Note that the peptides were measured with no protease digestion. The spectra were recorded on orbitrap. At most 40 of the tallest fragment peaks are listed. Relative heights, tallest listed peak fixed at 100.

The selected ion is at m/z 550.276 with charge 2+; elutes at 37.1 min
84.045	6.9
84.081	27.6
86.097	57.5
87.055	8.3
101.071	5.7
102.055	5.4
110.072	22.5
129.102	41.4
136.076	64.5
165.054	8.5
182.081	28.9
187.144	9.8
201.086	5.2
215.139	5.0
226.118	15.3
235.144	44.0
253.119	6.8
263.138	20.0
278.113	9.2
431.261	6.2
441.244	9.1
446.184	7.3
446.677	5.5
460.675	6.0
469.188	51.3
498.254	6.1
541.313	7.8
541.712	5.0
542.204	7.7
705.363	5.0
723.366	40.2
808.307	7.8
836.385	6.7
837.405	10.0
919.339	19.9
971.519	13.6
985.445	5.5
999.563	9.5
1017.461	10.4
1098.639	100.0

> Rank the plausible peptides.
- VYNPQSKTY (secure)

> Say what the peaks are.
84.045 (immonium Q-NH3); 84.081 (immonium K-NH3); 87.055 (immonium N); 101.071 (immonium Q); 136.076 (immonium Y); 182.081 (y1); 235.144 (a2); 263.138 (b2); 441.244 (internal-PQSK); 498.254 (y4); 723.366 (y6); 837.405 (y7)

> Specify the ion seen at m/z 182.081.
Peak at m/z 182.081, assigned y1: the last residue (Y), charge 1+.

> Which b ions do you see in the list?
b2.

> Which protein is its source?
CXXC-type zinc finger protein 1 (CXXC1, Q9P0U4), residues 533 to 541.